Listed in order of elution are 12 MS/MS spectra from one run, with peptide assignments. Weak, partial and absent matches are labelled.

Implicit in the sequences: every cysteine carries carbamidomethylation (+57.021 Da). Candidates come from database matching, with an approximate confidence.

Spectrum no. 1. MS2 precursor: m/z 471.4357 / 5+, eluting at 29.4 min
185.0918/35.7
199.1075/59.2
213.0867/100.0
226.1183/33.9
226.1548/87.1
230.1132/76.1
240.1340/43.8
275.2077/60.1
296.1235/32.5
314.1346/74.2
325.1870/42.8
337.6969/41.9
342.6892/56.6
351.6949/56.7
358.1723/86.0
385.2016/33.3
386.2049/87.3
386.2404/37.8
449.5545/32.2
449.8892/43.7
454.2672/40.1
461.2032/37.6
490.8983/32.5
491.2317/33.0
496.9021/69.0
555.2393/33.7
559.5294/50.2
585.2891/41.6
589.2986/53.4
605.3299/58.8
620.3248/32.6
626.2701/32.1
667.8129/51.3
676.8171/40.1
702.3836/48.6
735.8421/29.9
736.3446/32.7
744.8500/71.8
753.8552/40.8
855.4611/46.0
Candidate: TPDTFKLPTPKPEEQSEEKK + an aluminium ion in place of three protons (+23.958 Da) (site open)
Conf.: 40%
Interpreted peaks:
| m/z | ion |
|---|---|
| 314.1346 | b3 |
| 275.2077 | y2 |
| 199.1075 | b2 |
| 605.3299 | b11-NH3++ |
| 589.2986 | internal-PDTFK |
| 667.8129 | y11-H2O++ |
| 702.3836 | internal-PDTFKL |
| 676.8171 | y11++ |
| 386.2404 | y3-H2O |
| 461.2032 | internal-PDTF |
| 555.2393 | y9-H2O++ |
| 620.3248 | y5 |
| 296.1235 | b3-H2O |

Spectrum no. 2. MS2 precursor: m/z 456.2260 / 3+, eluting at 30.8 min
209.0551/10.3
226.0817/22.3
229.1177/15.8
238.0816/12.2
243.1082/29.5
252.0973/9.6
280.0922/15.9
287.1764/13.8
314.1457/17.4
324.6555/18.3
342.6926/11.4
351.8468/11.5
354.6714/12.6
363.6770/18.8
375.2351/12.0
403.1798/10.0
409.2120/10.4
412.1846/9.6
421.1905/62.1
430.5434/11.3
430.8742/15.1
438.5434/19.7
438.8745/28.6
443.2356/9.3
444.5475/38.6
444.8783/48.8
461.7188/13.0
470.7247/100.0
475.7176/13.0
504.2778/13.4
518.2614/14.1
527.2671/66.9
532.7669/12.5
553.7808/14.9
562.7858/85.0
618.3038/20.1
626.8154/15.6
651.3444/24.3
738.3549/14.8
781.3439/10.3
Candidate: NQAIVDEIERR, carrying an aluminium ion in place of three protons (+23.958 Da) at an undetermined site
Conf.: 90%
Interpreted peaks:
| m/z | ion |
|---|---|
| 470.7247 | y7++ |
| 562.7858 | y9++ |
| 527.2671 | y8++ |
| 421.1905 | y6++ |
| 243.1082 | b2 |
| 226.0817 | b2-NH3 |
| 618.3038 | y10-NH3++ |
| 314.1457 | b3 |
| 626.8154 | y10++ |
| 553.7808 | y9-H2O++ |
| 518.2614 | y8-H2O++ |
| 287.1764 | y4++ |
| 461.7188 | y7-H2O++ |
| 351.8468 | y8+++ |
| 342.6926 | y5-H2O++ |
| 412.1846 | y6-H2O++ |
| 443.2356 | y3-NH3 |

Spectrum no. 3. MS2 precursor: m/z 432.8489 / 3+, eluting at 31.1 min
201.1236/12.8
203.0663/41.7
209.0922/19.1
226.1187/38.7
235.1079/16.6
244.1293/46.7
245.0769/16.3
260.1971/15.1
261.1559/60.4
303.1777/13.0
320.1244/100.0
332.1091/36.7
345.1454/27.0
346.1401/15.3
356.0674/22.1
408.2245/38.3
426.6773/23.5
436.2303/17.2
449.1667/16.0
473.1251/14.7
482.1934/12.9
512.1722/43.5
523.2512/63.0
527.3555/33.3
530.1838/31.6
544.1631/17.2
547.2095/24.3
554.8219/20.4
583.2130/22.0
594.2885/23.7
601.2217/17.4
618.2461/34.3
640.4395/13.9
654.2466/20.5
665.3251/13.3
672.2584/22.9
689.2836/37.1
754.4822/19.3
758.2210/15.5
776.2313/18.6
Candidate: ISDEYAADFNK with an aluminium ion in place of three protons (+23.958 Da) (unlocalised)
Conf.: 90%
Interpreted peaks:
| m/z | ion |
|---|---|
| 261.1559 | y2 |
| 244.1293 | y2-NH3 |
| 408.2245 | y3 |
| 689.2836 | y6 |
| 332.1091 | internal-SDE |
| 618.2461 | y5 |
| 530.1838 | y4-NH3 |
| 345.1454 | y6++ |
| 547.2095 | y4 |
| 426.6773 | y7++ |
| 672.2584 | y6-NH3 |
| 601.2217 | y5-NH3 |
| 482.1934 | y8-H2O++ |
| 201.1236 | b2 |

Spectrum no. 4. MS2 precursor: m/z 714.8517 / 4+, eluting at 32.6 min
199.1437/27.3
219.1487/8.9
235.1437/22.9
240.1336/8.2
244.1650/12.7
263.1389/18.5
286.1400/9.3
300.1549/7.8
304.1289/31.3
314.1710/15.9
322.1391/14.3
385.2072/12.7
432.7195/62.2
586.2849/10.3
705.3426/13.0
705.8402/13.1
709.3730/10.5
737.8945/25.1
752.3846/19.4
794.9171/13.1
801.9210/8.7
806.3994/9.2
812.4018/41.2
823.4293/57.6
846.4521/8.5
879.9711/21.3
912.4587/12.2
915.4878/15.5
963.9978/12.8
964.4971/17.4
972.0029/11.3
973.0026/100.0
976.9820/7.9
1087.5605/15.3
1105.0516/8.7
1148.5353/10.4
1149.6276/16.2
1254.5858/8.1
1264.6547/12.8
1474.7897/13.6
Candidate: SSFVPEEKEGYVSGGSKGPSLSVTDSPK as its M+1 isotope
Conf.: 90%
Calculated monoisotopic mass: 2854.3872 Da; Bond coverage: 8 of 27; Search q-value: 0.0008
Interpreted peaks:
| m/z | ion |
|---|---|
| 812.4018 | y24+++ |
| 304.1289 | b3-H2O |
| 752.3846 | y16++ |
| 314.1710 | y3-NH3 |
| 1087.5605 | y11 |
| 322.1391 | b3 |
| 244.1650 | y2 |
| 385.2072 | internal-PSLS |
| 1105.0516 | y22++ |
| 801.9210 | y17++ |
| 846.4521 | y8 |
| 1254.5858 | b25-NH3++ |

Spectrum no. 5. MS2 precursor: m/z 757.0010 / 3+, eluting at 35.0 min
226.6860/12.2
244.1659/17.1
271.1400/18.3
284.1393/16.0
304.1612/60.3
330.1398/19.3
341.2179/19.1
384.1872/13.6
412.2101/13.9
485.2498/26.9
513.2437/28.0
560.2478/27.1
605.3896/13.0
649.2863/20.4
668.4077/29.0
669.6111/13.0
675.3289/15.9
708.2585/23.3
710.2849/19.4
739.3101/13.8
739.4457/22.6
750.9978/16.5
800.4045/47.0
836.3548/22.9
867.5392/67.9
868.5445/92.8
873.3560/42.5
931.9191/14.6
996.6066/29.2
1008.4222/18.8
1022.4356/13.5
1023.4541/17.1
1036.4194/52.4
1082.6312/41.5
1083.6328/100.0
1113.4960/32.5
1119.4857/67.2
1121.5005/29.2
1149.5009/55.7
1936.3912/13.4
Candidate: CRYETYYLPWKCEDER as its M+1 isotope
Conf.: 99%
Calculated monoisotopic mass: 2266.9776 Da; Bond coverage: 8 of 15; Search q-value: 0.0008
Interpreted peaks:
| m/z | ion |
|---|---|
| 1119.4857 | y8 |
| 304.1612 | y2 |
| 1149.5009 | b8 |
| 1036.4194 | b7 |
| 873.3560 | b6 |
| 1121.5005 | a8 |
| 560.2478 | y8++ |
| 708.2585 | y5 |
| 836.3548 | y6 |
| 710.2849 | b5 |
| 1008.4222 | a7 |
| 1022.4356 | y7 |

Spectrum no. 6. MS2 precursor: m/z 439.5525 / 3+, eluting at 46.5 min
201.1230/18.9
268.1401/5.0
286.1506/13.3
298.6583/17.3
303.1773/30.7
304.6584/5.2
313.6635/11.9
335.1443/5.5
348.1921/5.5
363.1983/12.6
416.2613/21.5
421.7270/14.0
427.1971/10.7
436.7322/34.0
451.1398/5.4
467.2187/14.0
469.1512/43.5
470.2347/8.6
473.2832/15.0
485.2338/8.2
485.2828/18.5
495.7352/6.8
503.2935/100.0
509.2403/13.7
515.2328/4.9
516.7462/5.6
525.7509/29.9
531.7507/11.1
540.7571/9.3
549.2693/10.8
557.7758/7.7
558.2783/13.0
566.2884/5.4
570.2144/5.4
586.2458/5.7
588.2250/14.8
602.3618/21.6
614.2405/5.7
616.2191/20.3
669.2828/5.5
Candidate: SLEDFVVSLQR plus an aluminium ion in place of three protons (+23.958 Da), site not determined
Conf.: 90%
Interpreted peaks:
| m/z | ion |
|---|---|
| 503.2935 | y4 |
| 469.1512 | b4 |
| 303.1773 | y2 |
| 602.3618 | y5 |
| 416.2613 | y3 |
| 616.2191 | b5 |
| 201.1230 | b2 |
| 485.2828 | y4-H2O |
| 588.2250 | a5 |
| 286.1506 | y2-NH3 |
| 451.1398 | b4-H2O |

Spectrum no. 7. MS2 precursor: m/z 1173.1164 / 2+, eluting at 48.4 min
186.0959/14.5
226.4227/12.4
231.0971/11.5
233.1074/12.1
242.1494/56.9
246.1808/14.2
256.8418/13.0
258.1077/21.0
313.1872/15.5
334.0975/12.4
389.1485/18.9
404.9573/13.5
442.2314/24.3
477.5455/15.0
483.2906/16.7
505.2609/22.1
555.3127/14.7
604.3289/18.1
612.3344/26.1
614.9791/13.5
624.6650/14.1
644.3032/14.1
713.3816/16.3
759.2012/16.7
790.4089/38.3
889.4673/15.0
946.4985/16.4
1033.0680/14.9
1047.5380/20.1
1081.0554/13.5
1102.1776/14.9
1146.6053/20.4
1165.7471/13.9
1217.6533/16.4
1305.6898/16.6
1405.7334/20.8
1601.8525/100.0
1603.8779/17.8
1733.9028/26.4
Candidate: AVAIQEMPVTSAVTGVWVGSDVK as its M+1 isotope
Conf.: 99%
Calculated monoisotopic mass: 2343.2144 Da; Bond coverage: 13 of 22; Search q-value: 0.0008
Interpreted peaks:
| m/z | ion |
|---|---|
| 1601.8525 | y16 |
| 242.1494 | b3 |
| 790.4089 | y7 |
| 612.3344 | b6 |
| 442.2314 | internal-AIQE |
| 505.2609 | y5 |
| 258.1077 | internal-QE |
| 1405.7334 | y14 |
| 1146.6053 | y11 |
| 1047.5380 | y10 |
| 389.1485 | internal-QEM |
| 604.3289 | y6 |
| 483.2906 | b5 |
| 946.4985 | y9 |
| 1217.6533 | y12 |
| 313.1872 | internal-AIQ |
| 555.3127 | internal-PVTSAV |
| 246.1808 | y2 |

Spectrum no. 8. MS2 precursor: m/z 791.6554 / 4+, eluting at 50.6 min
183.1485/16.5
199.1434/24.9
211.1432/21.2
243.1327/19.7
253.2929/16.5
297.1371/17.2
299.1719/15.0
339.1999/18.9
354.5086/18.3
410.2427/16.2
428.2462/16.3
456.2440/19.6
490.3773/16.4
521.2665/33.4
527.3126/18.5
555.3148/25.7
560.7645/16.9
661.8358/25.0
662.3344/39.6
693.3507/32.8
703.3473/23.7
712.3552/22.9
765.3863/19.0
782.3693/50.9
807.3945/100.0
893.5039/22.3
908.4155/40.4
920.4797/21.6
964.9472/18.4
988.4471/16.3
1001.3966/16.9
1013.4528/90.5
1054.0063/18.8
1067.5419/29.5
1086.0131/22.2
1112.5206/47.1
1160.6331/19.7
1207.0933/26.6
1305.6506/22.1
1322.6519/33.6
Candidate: VVADGIPVAAVELLDDDQM[Oxidation]KFINATGSTTR as its M+1 isotope
Conf.: 90%
Calculated monoisotopic mass: 3161.5914 Da; Bond coverage: 11 of 29; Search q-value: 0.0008
Interpreted peaks:
| m/z | ion |
|---|---|
| 807.3945 | y8 |
| 908.4155 | y16++ |
| 521.2665 | y5 |
| 693.3507 | y7 |
| 1067.5419 | y10 |
| 555.3148 | b6 |
| 199.1434 | b2 |
| 893.5039 | b10 |
| 1086.0131 | y19++ |
| 920.4797 | y9 |
| 339.1999 | internal-PVAA |
| 964.9472 | y17++ |
| 299.1719 | internal-INA |

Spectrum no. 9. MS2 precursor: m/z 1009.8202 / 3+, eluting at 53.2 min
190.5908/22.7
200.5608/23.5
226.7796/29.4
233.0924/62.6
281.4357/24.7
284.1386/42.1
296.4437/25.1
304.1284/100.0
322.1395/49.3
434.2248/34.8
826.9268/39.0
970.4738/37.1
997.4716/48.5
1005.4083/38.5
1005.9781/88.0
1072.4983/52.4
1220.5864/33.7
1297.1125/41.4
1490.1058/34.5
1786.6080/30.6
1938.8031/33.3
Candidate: YSALFFGVMPWFNFVNHNQHGVDTAK as its M+1 isotope
Conf.: 60%
Interpreted peaks:
| m/z | ion |
|---|---|
| 304.1284 | b3-H2O |
| 1005.9781 | y17++ |
| 233.0924 | b2-H2O |
| 322.1395 | b3 |
| 997.4716 | y17-NH3++ |
| 284.1386 | internal-PW |
| 1297.1125 | b22++ |
| 434.2248 | y4 |
| 1220.5864 | y11 |

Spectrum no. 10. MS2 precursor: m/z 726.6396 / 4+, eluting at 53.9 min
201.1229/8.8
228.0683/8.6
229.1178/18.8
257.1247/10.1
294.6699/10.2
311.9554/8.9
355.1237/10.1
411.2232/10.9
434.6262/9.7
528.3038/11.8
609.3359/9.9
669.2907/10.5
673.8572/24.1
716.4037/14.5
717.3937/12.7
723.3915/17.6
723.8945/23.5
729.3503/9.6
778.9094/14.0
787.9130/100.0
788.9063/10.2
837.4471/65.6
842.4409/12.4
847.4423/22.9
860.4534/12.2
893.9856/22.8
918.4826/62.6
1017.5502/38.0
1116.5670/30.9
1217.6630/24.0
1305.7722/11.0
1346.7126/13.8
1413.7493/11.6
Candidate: ENEFKVIAGQLVEVESLVAMKDLANR as its M+1 isotope
Conf.: 90%
Calculated monoisotopic mass: 2901.5270 Da; Bond coverage: 11 of 25; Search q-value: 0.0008
Interpreted peaks:
| m/z | ion |
|---|---|
| 787.9130 | y14++ |
| 837.4471 | y15++ |
| 918.4826 | y8 |
| 1017.5502 | y9 |
| 1116.5670 | b10 |
| 673.8572 | y12++ |
| 1217.6630 | y11 |
| 723.8945 | y13++ isotope |
| 847.4423 | y7 |
| 893.9856 | y16++ |
| 229.1178 | internal-VE |
| 723.3915 | y13++ |
| 716.4037 | y6 |
| 1346.7126 | y12 |
| 842.4409 | b7-H2O |
| 860.4534 | b7 |
| 257.1247 | internal-AGQ |
| 355.1237 | b3-H2O |
| 609.3359 | y11++ |
| 729.3503 | b6-H2O |
| 201.1229 | internal-SL |

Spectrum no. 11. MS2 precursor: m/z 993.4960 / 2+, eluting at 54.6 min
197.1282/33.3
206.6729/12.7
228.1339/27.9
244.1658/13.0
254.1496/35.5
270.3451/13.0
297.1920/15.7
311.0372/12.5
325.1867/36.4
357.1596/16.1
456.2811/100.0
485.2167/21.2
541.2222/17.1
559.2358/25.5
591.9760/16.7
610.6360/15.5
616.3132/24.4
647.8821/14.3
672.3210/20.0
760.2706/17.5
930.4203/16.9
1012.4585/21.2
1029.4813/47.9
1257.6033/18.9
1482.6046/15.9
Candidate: NLDSELSGNVIDLCPVGAL
Conf.: 90%
Calculated monoisotopic mass: 1984.9776 Da; Bond coverage: 8 of 18; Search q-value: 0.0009
Interpreted peaks:
| m/z | ion |
|---|---|
| 456.2811 | y5 |
| 1029.4813 | b10 |
| 325.1867 | internal-PVGA |
| 254.1496 | internal-PVG |
| 197.1282 | internal-PV |
| 228.1339 | b2 |
| 559.2358 | b5 |
| 616.3132 | y6 |
| 1012.4585 | b10-NH3 |
| 672.3210 | b6 |
| 1257.6033 | b12 |
| 541.2222 | b5-H2O |
| 930.4203 | b9 |
| 357.1596 | internal-CPV |

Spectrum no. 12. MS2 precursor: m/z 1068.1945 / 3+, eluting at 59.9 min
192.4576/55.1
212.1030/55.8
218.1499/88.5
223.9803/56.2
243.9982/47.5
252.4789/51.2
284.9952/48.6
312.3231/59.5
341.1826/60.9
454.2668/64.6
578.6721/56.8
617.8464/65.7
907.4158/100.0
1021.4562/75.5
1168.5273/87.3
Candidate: GLLPGMPNYLEYYPLLQAFNGGSMEEVAK as its M+1 isotope
Conf.: 60%
Interpreted peaks:
| m/z | ion |
|---|---|
| 907.4158 | y9 |
| 218.1499 | y2 |
| 1168.5273 | y11 |
| 1021.4562 | y10 |

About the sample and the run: The sample is from Thermochaetoides thermophila. Recorded for this sample: material: purified mitochondrial complex I. The peptides result from digestion with trypsin. The measurements used Orbitrap Fusion Lumos as the mass spectrometer and HCD for fragmentation.